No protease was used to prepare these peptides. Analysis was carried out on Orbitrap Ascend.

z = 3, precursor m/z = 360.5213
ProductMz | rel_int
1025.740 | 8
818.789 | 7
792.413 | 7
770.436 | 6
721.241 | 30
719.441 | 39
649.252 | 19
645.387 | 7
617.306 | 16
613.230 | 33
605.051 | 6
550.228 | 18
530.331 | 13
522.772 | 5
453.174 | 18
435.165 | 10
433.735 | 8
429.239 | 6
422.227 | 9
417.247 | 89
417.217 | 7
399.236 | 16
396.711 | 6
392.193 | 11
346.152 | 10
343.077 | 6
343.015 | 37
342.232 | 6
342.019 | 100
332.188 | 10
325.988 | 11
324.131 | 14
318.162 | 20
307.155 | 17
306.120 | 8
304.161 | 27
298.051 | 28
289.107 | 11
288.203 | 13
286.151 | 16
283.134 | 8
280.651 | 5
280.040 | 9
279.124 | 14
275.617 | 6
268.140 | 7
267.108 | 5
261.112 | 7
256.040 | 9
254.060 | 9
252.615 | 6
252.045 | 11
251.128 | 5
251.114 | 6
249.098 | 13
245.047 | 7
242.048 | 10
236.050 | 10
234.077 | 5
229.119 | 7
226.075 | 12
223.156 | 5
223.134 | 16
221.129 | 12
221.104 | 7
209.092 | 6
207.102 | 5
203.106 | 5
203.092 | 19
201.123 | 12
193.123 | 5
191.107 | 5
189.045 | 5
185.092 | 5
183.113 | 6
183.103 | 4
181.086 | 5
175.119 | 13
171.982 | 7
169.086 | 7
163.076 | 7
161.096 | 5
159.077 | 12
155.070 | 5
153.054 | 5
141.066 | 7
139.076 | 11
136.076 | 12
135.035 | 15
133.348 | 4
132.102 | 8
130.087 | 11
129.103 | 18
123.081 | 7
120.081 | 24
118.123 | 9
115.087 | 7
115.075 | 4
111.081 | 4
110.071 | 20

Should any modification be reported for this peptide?
Modifications to report: none.

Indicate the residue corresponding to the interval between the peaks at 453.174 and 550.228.
The separation is 97.054, consistent with proline (P) at residue mass 97.053.

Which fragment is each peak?
132.10 y(1) | 288.20 y(2) | 417.25 y(3) | 530.33 y(4) | 324.13 b(3) | 453.17 b(4) | 550.23 b(5) | 275.62 b(5)^2 | 399.24 y(3)-H2O | 306.12 b(3)-H2O | 435.17 b(4)-H2O | 159.08 a(2) | 110.07 imm(H)

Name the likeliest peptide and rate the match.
{"GEHEPLERL": "very high"}

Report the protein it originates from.
Transmembrane protein 62 (TMEM62, Q0P6H9), residues 326 to 334.

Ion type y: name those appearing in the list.
y1, y2, y3 and y4.

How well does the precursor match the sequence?
Theory gives m/z 360.5209; the error is then +1.2 ppm.

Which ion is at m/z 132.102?
The ion y(1) accounts for m/z 132.102: the last residue (L), charge 1+.